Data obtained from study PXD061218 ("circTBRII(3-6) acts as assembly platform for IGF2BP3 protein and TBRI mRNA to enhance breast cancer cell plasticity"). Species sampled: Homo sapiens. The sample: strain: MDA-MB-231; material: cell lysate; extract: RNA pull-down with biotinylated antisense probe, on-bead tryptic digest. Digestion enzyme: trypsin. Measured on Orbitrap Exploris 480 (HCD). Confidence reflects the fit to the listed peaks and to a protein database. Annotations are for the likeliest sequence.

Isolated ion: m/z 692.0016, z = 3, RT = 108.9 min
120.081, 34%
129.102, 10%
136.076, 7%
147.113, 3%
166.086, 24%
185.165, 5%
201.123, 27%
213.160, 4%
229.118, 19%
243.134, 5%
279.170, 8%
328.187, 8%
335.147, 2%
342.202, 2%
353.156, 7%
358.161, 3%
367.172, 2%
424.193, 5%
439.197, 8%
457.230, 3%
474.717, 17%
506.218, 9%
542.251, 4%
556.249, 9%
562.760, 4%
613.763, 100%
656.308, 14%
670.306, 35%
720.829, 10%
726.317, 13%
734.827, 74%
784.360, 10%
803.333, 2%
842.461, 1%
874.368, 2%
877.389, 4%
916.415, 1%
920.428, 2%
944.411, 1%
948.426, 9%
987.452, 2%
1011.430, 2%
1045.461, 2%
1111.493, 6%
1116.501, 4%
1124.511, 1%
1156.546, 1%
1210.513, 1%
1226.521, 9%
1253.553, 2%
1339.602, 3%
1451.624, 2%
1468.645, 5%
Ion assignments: 166.086 is y1; 279.170 is y2; 353.156 is b3; 424.193 is b4; 877.389 is b8; 439.197 is b8^2; 948.426 is b9; 474.717 is b9^2; 1111.493 is b10; 556.249 is b10^2; 1226.521 is b11; 613.763 is b11^2; 1339.602 is b12; 670.306 is b12^2; 1468.645 is b13; 734.827 is b13^2; 784.360 is b14^2; 335.147 is b3-18; 1451.624 is b13-17; 726.317 is b13-17^2; 920.428 is a9; 185.165 is VI-28 internal; 201.123 is DL-28 internal; 213.160 is VI internal; 229.118 is DL internal; 243.134 is LE internal; 328.187 is VID internal; 342.202 is LEV internal; 358.161 is DLE internal; 457.230 is DLEV internal; 120.081 is imm(F); 136.076 is imm(Y)
Peptide: NTHATTHNAYDLEVIDIF (0.99)
Modifications: none | Elemental formula: C92H136N24O31 | Theoretical neutral mass: 2072.9803 Da | Precursor error: +1.3 ppm | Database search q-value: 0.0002 | From protein: Poly [ADP-ribose] polymerase 1 (PARP1, P09874) | Location: 820-837 | Measured neutral mass: 2072.983 Da | Specificity: one end was not made by the enzyme